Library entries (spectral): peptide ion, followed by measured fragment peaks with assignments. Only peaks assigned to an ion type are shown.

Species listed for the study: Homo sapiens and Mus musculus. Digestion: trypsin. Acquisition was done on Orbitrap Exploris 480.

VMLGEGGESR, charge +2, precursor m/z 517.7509
158.092  0.06 y1-NH3
171.113  0.07 internal-LG
175.119  0.20 y1
187.071  0.06 internal-GE
203.121  0.97 a2
217.137  0.16 internal-ML-CO
231.116  0.42 b2
245.131  0.04 internal-ML
262.151  0.21 y2
300.154  0.03 internal-LGE
302.153  0.02 internal-MLG
391.194  0.02 y3
448.215  0.04 y4
488.209  0.03 y5-NH3
505.236  0.38 y5
634.279  0.13 y6
673.290  0.03 y7-H2O
674.276  0.05 y7-NH3
691.300  1.00 y7
786.375  0.03 y8-H2O
787.361  0.04 y8-NH3
804.384  1.00 y8
935.423  0.16 y9
Posterior probability: 99%

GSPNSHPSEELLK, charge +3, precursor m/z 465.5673
129.102  1.00 y1-H2O
130.086  0.38 y1-NH3
145.061  0.26 b2
147.113  0.61 y1
260.197  0.12 y2
408.229  0.13 y7++
577.297  0.10 y10++
625.822  0.05 y11++
718.402  0.15 y6
815.451  0.40 y7
Posterior probability: 99%

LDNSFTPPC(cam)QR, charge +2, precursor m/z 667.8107
120.080  0.12 immonium F
174.087  0.03 internal-NS-CO
175.118  0.10 y1
184.072  0.02 internal-NS-H2O
201.123  0.05 a2
202.082  0.07 internal-NS
207.112  0.02 internal-SF-CO
229.118  0.12 b2
230.077  0.04 internal-DN
235.107  0.02 internal-SF
249.123  0.03 internal-FT
299.098  0.06 internal-DNS-H2O
303.177  0.03 y2
317.109  0.05 internal-DNS
329.160  0.09 y5++
331.139  0.03 internal-NSF-H2O
343.161  0.05 b3
349.150  0.04 internal-NSF
412.182  0.04 b4-H2O
430.193  0.04 b4
450.198  0.02 internal-NSFT
483.199  0.02 internal-PPC(cam)Q
543.233  0.02 y4-NH3
560.260  0.12 y4
640.286  0.12 y5-NH3
657.313  1.00 y5
740.346  0.02 y6-H2O
741.336  0.02 y6-NH3
758.360  0.38 y6
887.422  0.02 y7-H2O
905.427  0.21 y7
974.454  0.02 y8-H2O
992.459  0.12 y8
1106.500  0.05 y9
1221.529  0.03 y10
Posterior probability: 99%

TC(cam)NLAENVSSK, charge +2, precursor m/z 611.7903
129.102  0.25 y1-H2O
130.086  0.08 y1-NH3
133.043  0.11 immonium C(cam)
147.112  0.21 y1
200.139  0.10 internal-NL-CO
228.134  0.11 internal-NL
234.090  0.30 a2
234.144  0.22 y2
244.093  0.08 internal-EN
262.085  1.00 b2
275.080  0.23 internal-C(cam)N
299.171  0.07 internal-NLA
315.130  0.18 internal-AEN
321.177  0.57 y3
376.128  0.30 b3
388.164  0.07 internal-C(cam)NL
414.199  0.06 internal-AENV
420.245  0.19 y4
428.214  0.07 internal-NLAE
461.217  0.06 a4
489.213  0.09 b4
517.260  0.05 y5-NH3
534.288  0.30 y5
552.755  0.03 y10-NH3++
645.319  0.10 y6-H2O
663.331  0.39 y6
716.359  0.04 y7-H2O
734.367  0.90 y7
829.439  0.04 y8-H2O
847.449  0.36 y8
943.483  0.05 y9-H2O
944.469  0.13 y9-NH3
961.493  0.60 y9
1104.495  0.04 y10-NH3
Posterior probability: 99%

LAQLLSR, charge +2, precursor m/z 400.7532
157.133  0.35 a2
158.092  0.17 y1-NH3
175.118  0.89 y1
185.128  0.15 b2
200.102  0.08 internal-AQ
262.150  0.15 y2
299.687  0.15 y5-H2O++
313.186  0.07 b3
375.235  0.23 y3
488.318  0.30 y4
598.365  0.09 y5-H2O
599.351  0.12 y5-NH3
616.377  0.92 y5
670.392  0.04 y6-NH3
687.414  1.00 y6
Posterior probability: 85%
Runners-up: LAQLTRV (confidence 10%)

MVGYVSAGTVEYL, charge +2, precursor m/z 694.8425
132.102  0.14 y1
136.076  1.00 immonium Y
159.076  0.01 internal-SA
173.128  0.01 internal-TV-CO
187.107  0.01 internal-VS
201.123  0.03 internal-TV
203.121  0.18 a2
229.118  0.04 internal-VE
231.116  0.08 b2
288.137  0.08 b3
295.165  0.20 y2
317.146  0.02 internal-SAGT
320.161  0.07 internal-VGY
419.229  0.02 internal-VGYV
423.206  0.08 a4
451.201  0.06 b4
522.277  0.02 a5
550.270  0.03 b5
637.302  0.01 b6
708.337  0.02 b7
765.361  0.01 b8
848.396  0.07 b9-H2O
866.405  0.02 b9
947.463  0.02 b10-H2O
Posterior probability: 99%